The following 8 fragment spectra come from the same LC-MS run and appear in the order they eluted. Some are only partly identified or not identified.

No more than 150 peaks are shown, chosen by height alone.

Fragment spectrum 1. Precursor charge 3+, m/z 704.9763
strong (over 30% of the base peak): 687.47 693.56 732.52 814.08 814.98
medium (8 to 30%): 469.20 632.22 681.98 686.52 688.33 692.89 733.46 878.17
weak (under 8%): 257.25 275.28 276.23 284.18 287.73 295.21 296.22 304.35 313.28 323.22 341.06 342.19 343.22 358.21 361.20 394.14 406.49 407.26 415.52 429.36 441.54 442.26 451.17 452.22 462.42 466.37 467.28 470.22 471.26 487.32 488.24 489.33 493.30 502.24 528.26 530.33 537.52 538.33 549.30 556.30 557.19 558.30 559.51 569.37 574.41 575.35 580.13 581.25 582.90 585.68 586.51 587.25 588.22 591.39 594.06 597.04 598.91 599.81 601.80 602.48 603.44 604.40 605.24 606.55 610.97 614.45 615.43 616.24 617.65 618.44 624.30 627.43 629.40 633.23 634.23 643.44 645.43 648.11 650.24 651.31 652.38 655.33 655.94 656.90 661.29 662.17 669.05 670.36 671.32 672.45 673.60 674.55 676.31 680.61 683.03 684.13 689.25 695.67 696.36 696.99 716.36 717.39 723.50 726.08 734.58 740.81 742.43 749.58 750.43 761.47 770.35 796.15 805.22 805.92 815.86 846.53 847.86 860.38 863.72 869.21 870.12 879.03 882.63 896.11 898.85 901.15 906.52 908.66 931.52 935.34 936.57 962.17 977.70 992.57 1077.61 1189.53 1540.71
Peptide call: EN[Deamidated]GGQYTC[Carbamidomethyl]EAATQGAPSDKK (strong, 90%); ENGGQ[Deamidated]YTC[Carbamidomethyl]EAATQGAPSDKK (very weak, 10%)
The fragments leave the site open.
Error: +0.2 ppm | Residues whose order the peaks leave open: E1-G3, E9-A11, T12-A15, P16-K20
What each peak is (top candidate):
574.41: y5
466.37: y9 2+
601.80: y12 2+
681.98: y13 2+
732.52: y14 2+
814.08: y15 2+
878.17: y16 2+
906.52: y17 2+
487.32: b5
341.06: b4-H2O
469.20: b5-H2O
632.22: b6-H2O
488.24: b5 M+1
575.35: y5 M+1

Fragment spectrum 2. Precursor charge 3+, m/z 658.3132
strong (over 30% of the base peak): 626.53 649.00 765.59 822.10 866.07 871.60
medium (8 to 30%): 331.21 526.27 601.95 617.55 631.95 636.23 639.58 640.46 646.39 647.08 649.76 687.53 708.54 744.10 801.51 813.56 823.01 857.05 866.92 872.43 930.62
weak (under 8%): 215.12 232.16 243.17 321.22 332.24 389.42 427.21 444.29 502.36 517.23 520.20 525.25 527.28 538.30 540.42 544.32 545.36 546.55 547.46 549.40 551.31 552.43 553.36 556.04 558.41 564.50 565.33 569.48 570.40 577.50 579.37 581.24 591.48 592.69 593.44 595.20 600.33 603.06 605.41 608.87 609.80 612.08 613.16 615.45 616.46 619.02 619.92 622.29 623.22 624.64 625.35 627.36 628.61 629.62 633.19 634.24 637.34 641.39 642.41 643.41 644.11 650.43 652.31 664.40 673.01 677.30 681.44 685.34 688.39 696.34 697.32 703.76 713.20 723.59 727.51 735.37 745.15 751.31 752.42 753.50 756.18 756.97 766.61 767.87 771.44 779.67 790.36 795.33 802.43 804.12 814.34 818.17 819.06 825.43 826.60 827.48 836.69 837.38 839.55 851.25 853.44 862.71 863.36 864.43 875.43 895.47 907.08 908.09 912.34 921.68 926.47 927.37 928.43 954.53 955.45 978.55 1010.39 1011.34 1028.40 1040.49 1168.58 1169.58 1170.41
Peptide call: C[Carbamidomethyl]AVLNAQTHNLDSVEC[Propionamide]K (moderate, 75%)
What each peak is:
321.22: y2
636.23: y5
751.31: y6
864.43: y7
708.54: y12 2+
765.59: y13 2+
822.10: y14 2+
871.60: y15 2+
232.16: b2
331.21: b3
444.29: b4
752.42: y6 M+1

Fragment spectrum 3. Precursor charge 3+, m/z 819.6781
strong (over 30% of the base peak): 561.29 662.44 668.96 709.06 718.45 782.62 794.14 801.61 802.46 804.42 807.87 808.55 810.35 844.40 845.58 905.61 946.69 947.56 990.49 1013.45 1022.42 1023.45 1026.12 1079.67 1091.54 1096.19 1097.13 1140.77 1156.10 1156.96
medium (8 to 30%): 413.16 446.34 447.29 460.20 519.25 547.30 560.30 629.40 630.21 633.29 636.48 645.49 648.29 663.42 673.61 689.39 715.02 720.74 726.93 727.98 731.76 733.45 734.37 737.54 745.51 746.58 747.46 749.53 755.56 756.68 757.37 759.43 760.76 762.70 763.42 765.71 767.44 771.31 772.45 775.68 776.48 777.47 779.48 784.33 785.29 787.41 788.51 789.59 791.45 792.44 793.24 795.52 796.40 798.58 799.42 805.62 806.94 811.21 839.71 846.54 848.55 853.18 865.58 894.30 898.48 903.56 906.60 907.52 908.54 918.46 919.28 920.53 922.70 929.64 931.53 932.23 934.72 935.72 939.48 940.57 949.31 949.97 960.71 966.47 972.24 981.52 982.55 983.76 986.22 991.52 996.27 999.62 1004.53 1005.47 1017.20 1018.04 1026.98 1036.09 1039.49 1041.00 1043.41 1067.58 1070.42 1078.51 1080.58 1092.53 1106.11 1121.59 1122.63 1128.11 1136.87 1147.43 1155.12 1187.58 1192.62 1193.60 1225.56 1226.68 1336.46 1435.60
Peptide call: unidentified

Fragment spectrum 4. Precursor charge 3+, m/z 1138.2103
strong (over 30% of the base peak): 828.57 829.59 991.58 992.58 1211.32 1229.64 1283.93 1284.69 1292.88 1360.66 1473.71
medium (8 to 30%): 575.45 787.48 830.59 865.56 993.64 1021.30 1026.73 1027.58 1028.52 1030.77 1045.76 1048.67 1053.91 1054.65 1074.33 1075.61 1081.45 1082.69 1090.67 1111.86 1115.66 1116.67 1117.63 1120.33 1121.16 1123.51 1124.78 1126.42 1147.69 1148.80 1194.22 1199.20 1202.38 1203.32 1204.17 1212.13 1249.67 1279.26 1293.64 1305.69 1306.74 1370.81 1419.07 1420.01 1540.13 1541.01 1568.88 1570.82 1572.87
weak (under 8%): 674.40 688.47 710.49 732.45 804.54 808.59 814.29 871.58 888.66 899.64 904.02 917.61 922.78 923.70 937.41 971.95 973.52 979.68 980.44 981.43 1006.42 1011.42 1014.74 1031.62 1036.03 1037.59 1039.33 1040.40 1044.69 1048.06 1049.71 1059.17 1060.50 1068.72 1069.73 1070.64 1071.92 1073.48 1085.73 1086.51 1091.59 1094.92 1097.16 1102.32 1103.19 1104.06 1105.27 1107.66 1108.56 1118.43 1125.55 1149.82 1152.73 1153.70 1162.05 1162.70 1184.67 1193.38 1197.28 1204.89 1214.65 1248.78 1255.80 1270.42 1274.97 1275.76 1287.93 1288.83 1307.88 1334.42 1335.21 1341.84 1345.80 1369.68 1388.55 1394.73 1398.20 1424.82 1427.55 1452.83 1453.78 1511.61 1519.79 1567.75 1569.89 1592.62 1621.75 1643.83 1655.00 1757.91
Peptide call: VAYPENAFLHSDNEQEDFGTGVYPGVSIISR via the M+1 peak (strong, 85%)
Residues whose order the peaks leave open: V1-A2, P4-S11, D12-E16, P24-V26, S27-R31
What each peak is:
575.45: y5
828.57: y8
991.58: y9
1090.67: y10
1147.69: y11
1248.78: y12
1305.69: y13
1452.83: y14
1567.75: y15
1540.13: y28 2+
1081.45: y29 3+
1229.64: b11
980.44: b17 2+
1053.91: b18 2+
1211.32: b22 2+
1292.88: b23 2+
1419.07: b26 2+
1360.66: b25-H2O 2+ or y25-H2O 2+
829.59: y8 M+1
992.58: y9 M+1
1091.59: y10 M+1
1148.80: y11 M+1
1306.74: y13 M+1
1453.78: y14 M+1

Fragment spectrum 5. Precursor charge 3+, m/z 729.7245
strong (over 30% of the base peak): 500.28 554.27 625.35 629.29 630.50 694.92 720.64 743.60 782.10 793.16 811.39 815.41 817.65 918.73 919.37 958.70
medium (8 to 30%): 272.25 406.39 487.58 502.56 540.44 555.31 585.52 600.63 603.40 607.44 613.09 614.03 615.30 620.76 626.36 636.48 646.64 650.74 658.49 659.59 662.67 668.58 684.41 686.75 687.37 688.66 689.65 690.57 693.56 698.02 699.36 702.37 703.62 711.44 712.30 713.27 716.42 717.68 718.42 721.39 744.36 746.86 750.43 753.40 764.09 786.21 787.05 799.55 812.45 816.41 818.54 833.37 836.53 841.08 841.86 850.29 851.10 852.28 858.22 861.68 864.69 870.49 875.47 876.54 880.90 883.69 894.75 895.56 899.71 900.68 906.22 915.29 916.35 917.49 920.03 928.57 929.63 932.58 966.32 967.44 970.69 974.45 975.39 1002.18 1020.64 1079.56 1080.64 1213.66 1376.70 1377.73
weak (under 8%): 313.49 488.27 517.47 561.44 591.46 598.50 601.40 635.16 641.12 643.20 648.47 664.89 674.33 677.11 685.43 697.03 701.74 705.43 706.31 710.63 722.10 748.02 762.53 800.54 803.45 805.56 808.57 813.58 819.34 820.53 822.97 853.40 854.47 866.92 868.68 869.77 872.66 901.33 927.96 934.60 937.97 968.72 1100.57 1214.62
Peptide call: IAPYASVIIN[Deamidated]GIYWAPNAPR (strong, 95%)
Error: -0.3 ppm | Residues whose order the peaks leave open: I1-A2, P3-A5, N10-G11, P16-A18, P19-R20
What each peak is:
272.25: y2
554.27: y5
625.35: y6
811.39: y7
974.45: y8
630.50: y11 2+
686.75: y12 2+
743.60: y13 2+
793.16: y14 2+
836.53: y15 2+
1002.18: y18 2+
702.37: b7
815.41: b8
928.57: b9
1100.57: b11
1213.66: b12
607.44: b12 2+
1376.70: b13
782.10: b14 2+
817.65: b15 2+
958.70: b18 2+
674.33: a7
555.31: y5 M+1
626.36: y6 M+1
812.45: y7 M+1
816.41: b8 M+1
929.63: b9 M+1
975.39: y8 M+1
1214.62: b12 M+1
1377.73: b13 M+1

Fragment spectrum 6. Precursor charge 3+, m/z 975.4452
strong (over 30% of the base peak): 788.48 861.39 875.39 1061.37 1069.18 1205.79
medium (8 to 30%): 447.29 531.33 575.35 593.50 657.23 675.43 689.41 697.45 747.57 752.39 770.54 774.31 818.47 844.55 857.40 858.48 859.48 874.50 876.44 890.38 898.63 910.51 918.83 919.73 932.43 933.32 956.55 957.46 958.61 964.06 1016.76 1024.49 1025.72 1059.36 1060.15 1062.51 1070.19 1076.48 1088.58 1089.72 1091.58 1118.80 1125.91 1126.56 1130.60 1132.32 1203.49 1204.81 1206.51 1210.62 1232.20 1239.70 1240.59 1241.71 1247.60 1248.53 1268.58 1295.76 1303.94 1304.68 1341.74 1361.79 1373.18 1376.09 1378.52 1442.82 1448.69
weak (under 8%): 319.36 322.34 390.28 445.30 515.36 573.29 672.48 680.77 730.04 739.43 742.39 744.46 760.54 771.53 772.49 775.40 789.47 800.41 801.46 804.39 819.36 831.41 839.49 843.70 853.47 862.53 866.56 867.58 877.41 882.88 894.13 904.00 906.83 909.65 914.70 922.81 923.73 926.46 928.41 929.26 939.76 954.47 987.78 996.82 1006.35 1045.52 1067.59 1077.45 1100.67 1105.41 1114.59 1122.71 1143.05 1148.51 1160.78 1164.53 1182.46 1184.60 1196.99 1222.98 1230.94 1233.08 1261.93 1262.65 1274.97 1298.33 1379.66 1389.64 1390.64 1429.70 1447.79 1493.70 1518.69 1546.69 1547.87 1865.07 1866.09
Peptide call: GVSSIAC[Carbamidomethyl]ISVNDPFVMDAWGENQGAN[Deamidated]GK (strong, 85%)
Error: +0.7 ppm | Source protein: Peroxiredoxin-5 (CGI_10027917, K1R7F8) | Residues whose order the peaks leave open: G1-A6, S9-N11, P13-F14, W19-G20, N26-G27
What each peak is:
390.28: y4
447.29: y5
575.35: y6
689.41: y7
818.47: y8
1061.37: y10
531.33: y10 2+
1132.32: y11
1247.60: y12
1378.52: y13
739.43: y14 2+
861.39: y16 2+
918.83: y17 2+
1069.18: y20 2+
1125.91: y21 2+
1205.79: y22 2+
515.36: b6
675.43: b7
788.48: b8
1088.58: b11
1203.49: b12
1447.79: b14
1546.69: b15
774.31: b15 2+
839.49: b16 2+
932.43: b18 2+
1118.80: b21 2+
1239.70: b23 2+
1303.94: b25 2+
1389.64: b27 2+
800.41: y8-H2O
1232.20: y23-H2O 2+
657.23: b7-H2O
956.55: b10-H2O
1429.70: b14-H2O
857.40: b9-H2O or y9-H2O
875.39: y9 or b9
1025.72: y19 2+ or b19 2+
789.47: b8 M+1
819.36: y8 M+1
1062.51: y10 M+1
1089.72: b11 M+1
1379.66: y13 M+1
1547.87: b15 M+1

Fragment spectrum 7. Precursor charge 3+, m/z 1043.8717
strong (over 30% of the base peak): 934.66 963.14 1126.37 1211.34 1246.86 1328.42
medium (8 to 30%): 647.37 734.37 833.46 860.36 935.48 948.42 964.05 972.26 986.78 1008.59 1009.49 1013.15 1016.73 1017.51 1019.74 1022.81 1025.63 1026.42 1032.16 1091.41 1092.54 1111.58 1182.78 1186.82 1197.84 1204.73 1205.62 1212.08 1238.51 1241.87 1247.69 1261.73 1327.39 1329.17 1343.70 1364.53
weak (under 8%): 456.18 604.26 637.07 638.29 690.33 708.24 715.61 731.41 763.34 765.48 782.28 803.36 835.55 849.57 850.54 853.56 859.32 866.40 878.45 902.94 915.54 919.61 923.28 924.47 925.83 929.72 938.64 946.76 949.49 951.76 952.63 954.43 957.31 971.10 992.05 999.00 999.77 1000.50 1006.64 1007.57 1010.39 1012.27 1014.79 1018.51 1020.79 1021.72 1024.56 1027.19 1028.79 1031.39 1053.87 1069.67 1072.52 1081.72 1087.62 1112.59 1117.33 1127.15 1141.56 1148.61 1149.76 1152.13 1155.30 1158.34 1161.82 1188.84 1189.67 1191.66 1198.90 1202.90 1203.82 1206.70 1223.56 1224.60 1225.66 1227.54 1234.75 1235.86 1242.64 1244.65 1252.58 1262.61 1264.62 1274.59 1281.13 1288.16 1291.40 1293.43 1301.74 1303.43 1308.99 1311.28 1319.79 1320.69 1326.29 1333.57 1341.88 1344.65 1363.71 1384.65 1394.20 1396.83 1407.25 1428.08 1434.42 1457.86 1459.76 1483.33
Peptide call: DVTSAYAGINVIGPHAPQLLYDVSGINTSR via the M+1 peak (strong, 90%)
Residues whose order the peaks leave open: D1-V2, T3-A5, N10-V11, P14-L19, G25-R30
What each peak is:
647.37: y6
734.37: y7
833.46: y8
948.42: y9
1111.58: y10
1224.60: y11
934.66: y17 2+
963.14: y18 2+
1019.74: y19 2+
1126.37: y21 2+
1182.78: y22 2+
1211.34: y23 2+
1246.86: y24 2+
1328.42: y25 2+
972.26: y28 3+
765.48: b8
878.45: b9
1204.73: b12
1261.73: b13
1241.87: b24 2+
860.36: b9-H2O
1091.41: b21 2+ or b11
949.49: y9 M+1
1112.59: y10 M+1
1205.62: b12 M+1
1225.66: y11 M+1
1262.61: b13 M+1

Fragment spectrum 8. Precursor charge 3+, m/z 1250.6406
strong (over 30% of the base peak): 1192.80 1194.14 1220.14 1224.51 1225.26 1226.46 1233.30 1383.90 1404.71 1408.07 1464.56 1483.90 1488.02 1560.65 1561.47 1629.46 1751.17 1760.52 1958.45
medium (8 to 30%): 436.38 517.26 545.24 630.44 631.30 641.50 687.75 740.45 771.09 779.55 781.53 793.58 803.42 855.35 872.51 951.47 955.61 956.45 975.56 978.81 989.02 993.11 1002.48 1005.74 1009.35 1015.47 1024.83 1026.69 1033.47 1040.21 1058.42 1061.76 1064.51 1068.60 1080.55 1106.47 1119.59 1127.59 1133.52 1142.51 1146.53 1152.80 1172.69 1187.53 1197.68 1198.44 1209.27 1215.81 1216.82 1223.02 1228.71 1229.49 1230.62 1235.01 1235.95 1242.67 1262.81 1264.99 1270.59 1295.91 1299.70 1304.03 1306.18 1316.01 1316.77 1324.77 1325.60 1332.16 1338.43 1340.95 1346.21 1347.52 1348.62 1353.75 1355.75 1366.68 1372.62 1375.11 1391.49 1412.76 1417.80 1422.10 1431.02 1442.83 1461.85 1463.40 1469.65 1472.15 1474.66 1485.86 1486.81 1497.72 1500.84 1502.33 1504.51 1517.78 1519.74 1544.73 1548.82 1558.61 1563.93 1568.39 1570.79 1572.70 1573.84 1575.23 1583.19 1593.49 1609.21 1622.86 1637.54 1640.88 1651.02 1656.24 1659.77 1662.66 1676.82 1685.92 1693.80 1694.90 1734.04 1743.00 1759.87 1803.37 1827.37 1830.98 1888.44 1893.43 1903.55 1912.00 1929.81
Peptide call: LGFLPQEIGNC[Carbamidomethyl]ESLTELILTEN[Deamidated]YLEELPSTIGR (very weak, 30%); LGFLPQEIGNC[Carbamidomethyl]ESLTELILTENYLEELPSTIGR via the M+1 peak (very weak, 10%)
A deamidated peptide is hard to tell from a heavier isotope of the unmodified one.
What each peak is (top candidate):
630.44: y6
872.51: y8
1622.86: y14
955.61: b9
1659.77: b15
1064.51: b19 2+
1504.51: b26 2+
1560.65: b27 2+
1759.87: b31 2+
1751.17: b31-H2O 2+

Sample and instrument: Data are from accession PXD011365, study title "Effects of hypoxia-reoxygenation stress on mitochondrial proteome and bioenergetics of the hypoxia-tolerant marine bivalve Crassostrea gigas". The origin of the sample is Magallana gigas. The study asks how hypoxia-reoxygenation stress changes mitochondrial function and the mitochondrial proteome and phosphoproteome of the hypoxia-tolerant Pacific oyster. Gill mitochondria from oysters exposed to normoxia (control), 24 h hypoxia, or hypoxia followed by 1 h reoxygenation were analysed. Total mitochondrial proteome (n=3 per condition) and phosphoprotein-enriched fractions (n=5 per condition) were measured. Conditions of this sample: material: gill mitochondria; extract: phosphoprotein-enriched mitochondrial proteins. For digestion, trypsin was used. Peptides were fragmented with CID. Low-resolution MS/MS; allow 0.5 m/z on fragment masses.